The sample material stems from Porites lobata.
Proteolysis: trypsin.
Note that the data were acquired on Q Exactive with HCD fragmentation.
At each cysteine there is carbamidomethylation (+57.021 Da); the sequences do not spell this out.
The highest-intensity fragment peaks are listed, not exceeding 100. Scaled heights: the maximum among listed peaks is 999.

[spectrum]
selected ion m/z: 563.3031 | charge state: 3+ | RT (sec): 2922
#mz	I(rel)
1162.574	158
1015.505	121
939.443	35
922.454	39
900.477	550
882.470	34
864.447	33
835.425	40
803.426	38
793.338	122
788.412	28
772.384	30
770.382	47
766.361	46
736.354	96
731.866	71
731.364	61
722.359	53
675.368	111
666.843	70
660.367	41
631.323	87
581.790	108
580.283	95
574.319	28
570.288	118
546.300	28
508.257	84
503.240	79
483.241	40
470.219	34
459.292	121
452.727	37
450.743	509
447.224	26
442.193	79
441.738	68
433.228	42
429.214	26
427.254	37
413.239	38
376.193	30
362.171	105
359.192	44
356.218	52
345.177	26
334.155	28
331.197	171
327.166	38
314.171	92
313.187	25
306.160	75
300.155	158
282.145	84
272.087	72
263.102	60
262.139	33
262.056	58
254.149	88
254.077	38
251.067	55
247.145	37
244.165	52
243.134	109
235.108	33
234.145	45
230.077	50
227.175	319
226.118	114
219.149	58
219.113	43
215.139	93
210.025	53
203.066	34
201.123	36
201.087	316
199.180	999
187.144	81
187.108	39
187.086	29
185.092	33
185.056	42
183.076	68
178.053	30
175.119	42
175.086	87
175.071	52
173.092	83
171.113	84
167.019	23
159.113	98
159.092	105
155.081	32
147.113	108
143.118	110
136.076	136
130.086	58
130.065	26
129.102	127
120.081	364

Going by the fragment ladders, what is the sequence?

The precursor appears at m/z 563.3031 with charge 3+; its neutral mass is 1686.887 Da.

y ladder, read from the C-terminal end, beginning with water plus a proton (19.018):
y1 147.113: +128.095 = K
y2 234.145: +87.032 = S
y3 331.197: +97.052 = P
y4 459.292: +128.095 = K
y5 574.319: +115.027 = D
y6 675.368: +101.049 = T
y7 803.426: +128.058 = Q
y8 900.477: +97.051 = P
y9 1015.505: +115.028 = D
y10 1162.574: +147.069 = F
The last y ion falls 525.32 short of MH+, which corresponds to an unread stretch

b ions read from the N-terminal end; the starting point is a proton (1.007):
b2 227.175: +226.168 = tentatively L/I + L/I
b3 356.218: +129.043 = E
b4 427.254: +71.036 = A
b(n) 788.412: +361.158 = an unread stretch

The complement of y 1162.574 lies 99.07 from b 427.254: V

Sequence with mass gaps: [226.168 Da]EAVFDPQTDKPSK.

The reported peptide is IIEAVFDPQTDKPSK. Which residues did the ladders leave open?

- II: calculated 226.168, observed 226.168
Peptide mass: 1686.883 Da (calculated).

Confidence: 0.99
Labelled peaks:
- y1, 147.113
- y2, 234.145
- y3, 331.197
- y4, 459.292
- y5, 574.319
- y6, 675.368
- y7, 803.426
- y8, 900.477
- y8++, 450.743
- y9, 1015.505
- y9++, 508.257
- y10, 1162.574
- y10++, 581.790
- y11++, 631.323
- y12++, 666.843
- y13++, 731.364
- b2, 227.175
- b3, 356.218
- b4, 427.254
- b7, 788.412
- y1-H2O, 129.102
- y1-NH3, 130.086
- y3-H2O, 313.187
- y3-NH3, 314.171
- y8-H2O, 882.470
- y8-H2O++, 441.738
- y13-H2O++, 722.359
- a2, 199.180
- int AV-CO, 143.118
- int AV, 171.113
- int EA-CO, 173.092
- int EA-H2O, 183.076
- int PS, 185.092
- int EA, 201.087
- int IE-CO, 215.139
- int VF-CO, 219.149
- int PQ, 226.118
- int FD-CO, 235.108
- int IE, 243.134
- int VF, 247.145
- int FD, 263.102
- int EAV-H2O, 282.145
- int EAV, 300.155
- int PQT, 327.166
- int TDK, 345.177
- int VFD, 362.171
- int IEAV, 413.239
- int DPQT, 442.193
- int EAVF, 447.224
- int PQTDK, 570.288
- imm(F), 120.081
- y13++ isotope, 731.866